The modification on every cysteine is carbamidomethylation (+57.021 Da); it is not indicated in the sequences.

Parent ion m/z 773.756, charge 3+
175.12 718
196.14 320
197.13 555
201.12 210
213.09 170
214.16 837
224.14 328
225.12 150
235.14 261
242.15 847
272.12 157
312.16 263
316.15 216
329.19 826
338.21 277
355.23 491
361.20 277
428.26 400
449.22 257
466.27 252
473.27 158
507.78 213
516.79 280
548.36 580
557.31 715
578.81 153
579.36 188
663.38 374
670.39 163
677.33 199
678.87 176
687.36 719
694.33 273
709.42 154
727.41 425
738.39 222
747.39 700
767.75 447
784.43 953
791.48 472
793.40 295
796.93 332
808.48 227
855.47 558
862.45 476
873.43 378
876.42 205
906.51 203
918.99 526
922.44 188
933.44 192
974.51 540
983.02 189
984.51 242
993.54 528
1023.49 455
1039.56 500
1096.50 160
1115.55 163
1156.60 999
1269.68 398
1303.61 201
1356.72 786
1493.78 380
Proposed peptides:
1. QLLQLMVHSIYSDKDIFLR (0.99)
PTMs: none
Molecular formula: C106H171N27O29S
Monoisotopic mass: 2318.2457 Da
Intensity explained: 58%
Backbone bonds with an ion: 15 of 18
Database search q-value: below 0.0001
From protein: Chaperone protein HtpG (htpG, Q0RIP0)
Protein positions: 20-38
Precursor neutral mass: 2318.246 Da
Residues whose order the peaks leave open: Q1-L2, I16-L18
Peak annotations:
175.12 718 y1
196.14 320 ?
197.13 555 ?
201.12 210 int SI
213.09 170 ?
214.16 837 a2
224.14 328 b2-H2O
225.12 150 b2-NH3
235.14 261 ?
242.15 847 b2
272.12 157 ?
312.16 263 ?
316.15 216 ?
329.19 826 ?
338.21 277 b3-NH3
355.23 491 b3
361.20 277 ?
428.26 400 ?
449.22 257 ?
466.27 252 b4-NH3
473.27 158 b8-H2O²⁺
507.78 213 ?
516.79 280 b9-H2O²⁺
548.36 580 y4
557.31 715 ?
578.81 153 y9²⁺
579.36 188 ?
663.38 374 y5
670.39 163 ?
677.33 199 ?
678.87 176 y11²⁺
687.36 719 ?
694.33 273 ?
709.42 154 ?
727.41 425 b6
738.39 222 y12-H2O²⁺
747.39 700 y12²⁺
767.75 447 parent-H2O³⁺
784.43 953 ?
791.48 472 y6
793.40 295 ?
796.93 332 y13²⁺
808.48 227 b7-H2O
855.47 558 ?
862.45 476 y14²⁺
873.43 378 ?
876.42 205 ?
906.51 203 y7
918.99 526 y15²⁺
922.44 188 ?
933.44 192 ?
974.51 540 y16-NH3²⁺
983.02 189 y16²⁺
984.51 242 ?
993.54 528 y8
1023.49 455 ?
1039.56 500 y17²⁺
1096.50 160 ?
1115.55 163 ?
1156.60 999 y9
1269.68 398 y10
1303.61 201 ?
1356.72 786 y11
1493.78 380 y12

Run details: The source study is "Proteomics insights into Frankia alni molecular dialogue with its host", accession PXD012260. The sample under study is from Frankia alni ACN14a. The sample: strain: ACN14a. Cleavage enzyme: trypsin. Acquisition instrument: Q Exactive.